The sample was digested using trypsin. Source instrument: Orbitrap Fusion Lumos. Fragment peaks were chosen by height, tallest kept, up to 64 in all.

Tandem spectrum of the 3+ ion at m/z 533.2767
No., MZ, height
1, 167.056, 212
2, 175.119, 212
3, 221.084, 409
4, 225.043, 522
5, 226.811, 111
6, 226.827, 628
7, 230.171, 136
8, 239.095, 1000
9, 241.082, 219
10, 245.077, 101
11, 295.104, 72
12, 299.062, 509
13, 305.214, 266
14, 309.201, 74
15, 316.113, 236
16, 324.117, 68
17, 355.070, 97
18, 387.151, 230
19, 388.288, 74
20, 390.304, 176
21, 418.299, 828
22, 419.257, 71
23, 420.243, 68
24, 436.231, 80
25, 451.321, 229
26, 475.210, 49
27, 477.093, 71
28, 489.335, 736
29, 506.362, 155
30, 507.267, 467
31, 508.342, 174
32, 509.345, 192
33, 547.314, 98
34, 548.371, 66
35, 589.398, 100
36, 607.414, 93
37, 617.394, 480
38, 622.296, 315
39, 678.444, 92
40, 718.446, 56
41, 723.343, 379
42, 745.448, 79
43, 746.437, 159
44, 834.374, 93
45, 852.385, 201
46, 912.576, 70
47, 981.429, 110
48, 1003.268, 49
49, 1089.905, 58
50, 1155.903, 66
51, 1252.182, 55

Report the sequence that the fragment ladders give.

Precursor m/z = 533.2767, charge = 3+, neutral mass = 1596.808 Da.

The y ions, taken from the C-terminus, build up from water plus a proton (19.018):
y1 175.119: +156.101 = R
y3 436.231: +261.112 = a gap that fits F + N (order open)
y4 507.267: +71.036 = A
y5 622.296: +115.029 = D
y6 723.343: +101.047 = T
y7 852.385: +129.042 = E
y8 981.429: +129.044 = E
Subtracting the last y ion from MH+: 616.39 = an unresolved gap

b ions, from the N-terminus, starting at a proton (1.007):
b1 418.299: +417.292 = L/I with the terminal +304.21
b2 489.335: +71.036 = A
b3 617.394: +128.059 = Q
b4 746.437: +129.043 = E

From these steps alone: (tmtpro)-LAQEETDA<261.112>R. L = Leu or Ile.

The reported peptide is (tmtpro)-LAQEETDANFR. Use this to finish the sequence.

- NF: calculated 261.111, observed 261.112
Peptide mass: 1596.807 Da (calculated).

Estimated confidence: firm, 99%
Assigned peaks:
* 175.12 = y1
* 436.23 = y3
* 507.27 = y4
* 622.30 = y5
* 723.34 = y6
* 852.39 = y7
* 981.43 = y8
* 418.30 = b1
* 489.34 = b2
* 617.39 = b3
* 746.44 = b4
* 834.37 = y7-H2O
* 390.30 = a1
* 589.40 = a3
* 718.45 = a4
* 387.15 = QEE internal
* 305.21 = whole tag